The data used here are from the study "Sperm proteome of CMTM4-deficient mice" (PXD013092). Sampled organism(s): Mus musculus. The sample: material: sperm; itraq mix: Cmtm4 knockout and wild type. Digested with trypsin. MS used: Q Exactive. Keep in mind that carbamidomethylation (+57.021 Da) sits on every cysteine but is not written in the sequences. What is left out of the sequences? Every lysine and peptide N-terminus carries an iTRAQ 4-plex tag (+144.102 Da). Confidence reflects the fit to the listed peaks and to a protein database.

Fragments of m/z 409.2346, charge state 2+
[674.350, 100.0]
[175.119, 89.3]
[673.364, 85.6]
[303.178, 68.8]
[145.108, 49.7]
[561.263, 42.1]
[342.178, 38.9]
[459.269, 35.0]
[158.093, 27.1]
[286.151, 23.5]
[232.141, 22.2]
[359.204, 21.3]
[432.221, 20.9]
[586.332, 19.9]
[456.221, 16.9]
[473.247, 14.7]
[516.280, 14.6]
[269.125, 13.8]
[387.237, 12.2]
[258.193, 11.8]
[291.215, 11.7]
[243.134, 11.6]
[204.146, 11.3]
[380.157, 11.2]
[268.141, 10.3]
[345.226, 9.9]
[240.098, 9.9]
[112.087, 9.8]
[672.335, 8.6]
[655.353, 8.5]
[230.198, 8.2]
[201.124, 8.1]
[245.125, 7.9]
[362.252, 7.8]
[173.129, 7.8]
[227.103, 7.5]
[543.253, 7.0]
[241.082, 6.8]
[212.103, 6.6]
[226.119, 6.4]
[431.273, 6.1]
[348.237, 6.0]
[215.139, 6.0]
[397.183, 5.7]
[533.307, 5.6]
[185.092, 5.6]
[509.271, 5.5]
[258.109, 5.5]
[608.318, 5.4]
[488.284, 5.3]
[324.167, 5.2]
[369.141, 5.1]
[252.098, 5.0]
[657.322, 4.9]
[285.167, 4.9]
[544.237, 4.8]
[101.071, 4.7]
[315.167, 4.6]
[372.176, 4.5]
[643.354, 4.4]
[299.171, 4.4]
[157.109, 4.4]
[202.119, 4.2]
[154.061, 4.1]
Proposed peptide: SAGVPSR
Certainty: more likely than not
Other contenders: none in contention
Annotation: 175.119 (y1) | 359.204 (y3) | 586.332 (y6) | 232.141 (b1) | 303.178 (b2) | 459.269 (b4) | 643.354 (b6) | 157.109 (y1-H2O) | 158.093 (y1-NH3) | 245.125 (y2-NH3) | 342.178 (y3-NH3) | 285.167 (b2-H2O) | 204.146 (a1) | 431.273 (a4) | 112.087 (imm. R-NH3) | 145.108 (cleaved tag)